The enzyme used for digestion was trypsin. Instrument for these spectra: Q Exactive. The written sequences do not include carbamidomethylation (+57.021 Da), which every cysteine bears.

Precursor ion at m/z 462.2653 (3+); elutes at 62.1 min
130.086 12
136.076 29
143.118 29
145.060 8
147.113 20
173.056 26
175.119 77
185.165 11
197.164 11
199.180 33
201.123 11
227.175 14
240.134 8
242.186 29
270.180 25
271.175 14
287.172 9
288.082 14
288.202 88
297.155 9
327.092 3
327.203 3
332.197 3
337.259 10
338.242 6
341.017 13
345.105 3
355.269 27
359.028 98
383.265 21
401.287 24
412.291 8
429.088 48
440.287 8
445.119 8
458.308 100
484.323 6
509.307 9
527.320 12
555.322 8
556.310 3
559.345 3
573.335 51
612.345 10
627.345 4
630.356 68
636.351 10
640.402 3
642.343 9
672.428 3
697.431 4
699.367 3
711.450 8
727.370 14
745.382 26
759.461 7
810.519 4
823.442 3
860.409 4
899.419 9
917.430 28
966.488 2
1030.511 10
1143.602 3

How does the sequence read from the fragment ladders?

The precursor, m/z 462.2653 with charge state 3+, has neutral mass 1383.774 Da.

y series, read from the C-terminus, starting from water plus a proton (19.018):
y1 175.119: +156.101 = R
y2 288.202: +113.083 = L/I
y3 401.287: +113.085 = L/I
y4 458.308: +57.021 = G
y5 573.335: +115.027 = possibly D
y6 630.356: +57.021 = G
y7 745.382: +115.026 = D
y8 860.409: +115.027 = D
y9 917.430: +57.021 = G
y10 1030.511: +113.081 = L/I
y11 1143.602: +113.091 = L/I
Difference between MH+ and the last y ion: 241.18 = a gap (could be K + L/I, in either order)

b fragments, read from the N-terminus, starting with one proton (1.007):
b2 242.186: +241.179 = a gap (could be K + L/I, in either order)
b3 355.269: +113.083 = L/I
b ion 640.402: +285.133 = a gap (could be E + R, or V + W, in either order)

Putting the steps together: <241.179>LLGDDG<115.027>GLLR. This is not a full sequence. Mass does not tell L from I, so L stands for either.

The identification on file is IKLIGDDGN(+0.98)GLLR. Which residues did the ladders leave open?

IK accounts for the 241.179 gap (calc. 241.179).
N(+0.98) accounts for the 115.027 gap (calc. 115.027).
The whole peptide comes to 1383.772 Da, against 1383.774 measured.

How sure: confident
Fragment annotation:
458.31: y4
288.20: y2
175.12: y1
630.36: y6
573.34: y5
199.18: int LI-CO
242.19: b2
917.43: y9
355.27: b3
745.38: y7
173.06: int GD
401.29: y3
227.18: int LI
288.08: int GDD
271.18: y2-NH3
727.37: y7-H2O
337.26: b3-H2O
636.35: y12++
1030.51: y10
899.42: y9-H2O
287.17: y5++
145.06: int GD-CO
412.29: int KLIG
338.24: b3-NH3
860.41: y8
627.35: y12-H2O++
345.11: int GDDG
640.40: b6
1143.60: y11
556.31: y5-NH3
966.49: b10-H2O